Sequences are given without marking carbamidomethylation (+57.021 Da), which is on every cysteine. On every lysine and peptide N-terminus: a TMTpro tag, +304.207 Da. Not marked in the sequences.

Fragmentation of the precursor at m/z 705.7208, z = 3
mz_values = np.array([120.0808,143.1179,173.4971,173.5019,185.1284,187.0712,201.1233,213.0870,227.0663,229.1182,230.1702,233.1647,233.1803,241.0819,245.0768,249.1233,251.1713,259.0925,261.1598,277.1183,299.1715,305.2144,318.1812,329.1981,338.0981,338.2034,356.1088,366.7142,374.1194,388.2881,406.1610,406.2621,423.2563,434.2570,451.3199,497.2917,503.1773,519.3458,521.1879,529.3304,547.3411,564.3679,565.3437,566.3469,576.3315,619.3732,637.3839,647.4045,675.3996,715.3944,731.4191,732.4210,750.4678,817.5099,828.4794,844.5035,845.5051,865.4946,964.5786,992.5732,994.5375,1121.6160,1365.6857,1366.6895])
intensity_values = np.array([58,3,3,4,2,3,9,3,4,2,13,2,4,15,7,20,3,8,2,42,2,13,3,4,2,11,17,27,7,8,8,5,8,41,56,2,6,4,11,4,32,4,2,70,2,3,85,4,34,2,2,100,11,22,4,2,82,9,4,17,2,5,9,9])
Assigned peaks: 451.3199 y1 +K | 566.3469 y2 +D | 637.3839 y3 +A | 750.4678 y4 +I | 865.4946 y5 +D | 994.5375 y6 +E | 434.2570 b1 +E | 547.3411 b2 +I | 675.3996 b3 +Q | 732.4210 b4 +G | 845.5051 b5 +L | 992.5732 b6 +F | 1121.6160 b7 +E | 1365.6857 b9 +ED | 619.3732 y3-H2O | 529.3304 b2-H2O | 715.3944 b4-NH3 | 828.4794 b5-NH3 | 406.2621 a1 | 519.3458 a2 | 647.4045 a3 | 817.5099 a5 | 964.5786 a6 | 185.1284 int(IA) | 187.0712 int(AD) | 201.1233 int(DI-CO) | 227.0663 int(ED-H2O) | 229.1182 int(DI) | 233.1647 int(LF-CO) | 241.0819 int(EE-H2O) | 245.0768 int(ED) | 249.1233 int(FE-CO) | 259.0925 int(EE) | 261.1598 int(LF) | 277.1183 int(FE) | 299.1715 int(IQG) | 318.1812 int(GLF) | 356.1088 int(EED-H2O) | 374.1194 int(EED) | 406.1610 int(FEE) | 521.1879 int(FEED) | 120.0808 imm F | 305.2144 intact tag | 1366.6895 b9 isotope
Best match: EIQGLFEEDIADK (near certain)
Chemical formula: C82[13C]14H153N17[15N]4O31
Error: +0.6 ppm
Intensity explained: 88%
Backbone bonds with an ion: 12 of 12
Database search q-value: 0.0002
Protein: Microtubule-associated protein 2 (Map2, P15146)
Position in protein: 532-544
Neutral mass: 2114.141 Da
Stretches of unproven order: none

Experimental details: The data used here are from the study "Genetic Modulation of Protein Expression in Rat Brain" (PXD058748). Source organism: Rattus norvegicus. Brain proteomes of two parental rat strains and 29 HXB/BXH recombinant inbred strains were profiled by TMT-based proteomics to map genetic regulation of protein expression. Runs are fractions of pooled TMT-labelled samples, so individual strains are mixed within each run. The sample: material: whole brain. The digestion used trypsin. Acquisition details: instrument Orbitrap Fusion, fragmentation HCD.